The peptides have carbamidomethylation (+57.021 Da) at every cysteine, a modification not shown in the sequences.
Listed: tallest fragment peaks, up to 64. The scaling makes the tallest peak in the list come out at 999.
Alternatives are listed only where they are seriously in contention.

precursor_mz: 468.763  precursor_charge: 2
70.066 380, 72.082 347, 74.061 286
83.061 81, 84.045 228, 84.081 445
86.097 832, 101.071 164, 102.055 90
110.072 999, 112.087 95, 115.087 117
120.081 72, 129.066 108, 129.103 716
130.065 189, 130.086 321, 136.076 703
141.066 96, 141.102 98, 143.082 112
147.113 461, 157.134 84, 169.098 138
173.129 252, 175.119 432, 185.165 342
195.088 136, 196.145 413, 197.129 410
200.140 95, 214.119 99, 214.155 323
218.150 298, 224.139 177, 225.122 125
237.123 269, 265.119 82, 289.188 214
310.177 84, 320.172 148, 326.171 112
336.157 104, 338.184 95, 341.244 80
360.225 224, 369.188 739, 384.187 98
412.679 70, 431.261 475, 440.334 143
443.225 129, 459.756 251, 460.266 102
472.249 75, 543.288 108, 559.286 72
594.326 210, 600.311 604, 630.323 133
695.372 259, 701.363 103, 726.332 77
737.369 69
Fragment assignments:
m/z 74.061: imm(T)
m/z 84.045: imm(Q-17)
m/z 84.081: imm(K-17)
m/z 86.097: imm(L/I)
m/z 101.071: a1
m/z 129.103: y1-18
m/z 130.086: y1-17
m/z 136.076: imm(Y)
m/z 147.113: y1
m/z 200.140: y2-18
m/z 214.119: int AAA
m/z 214.155: a2
m/z 218.150: y2
m/z 224.139: b2-18
m/z 225.122: b2-17
m/z 289.188: y3
m/z 326.171: b3-17
m/z 336.157: int TYA
m/z 360.225: y4
m/z 431.261: y5
m/z 459.756: precursor-18(2+)
m/z 559.286: b5-18
m/z 594.326: y6
m/z 630.323: b6-18
m/z 695.372: y7
m/z 701.363: b7-18
Proposed peptides:
1. QLTYAAAAK: 99%
Formula: C42H69N11O13
Calculated mass: 935.5076 Da
Share of listed intensity explained: 48%
Cleavages seen: 7 of 8
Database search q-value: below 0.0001
Source protein: Acyl-CoA dehydrogenase (OGH68_13950, A0ABY6I660)
Protein positions: 303-311
Taxon: Streptomyces peucetius
Neutral mass: 935.511 Da
Order not shown by the fragments: Q1-L2

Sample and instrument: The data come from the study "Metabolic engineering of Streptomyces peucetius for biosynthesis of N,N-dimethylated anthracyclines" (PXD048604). Species: Streptomyces peucetius subsp. caesius. Proteins were cut into peptides with trypsin. Acquisition details: instrument Q Exactive HF, fragmentation HCD.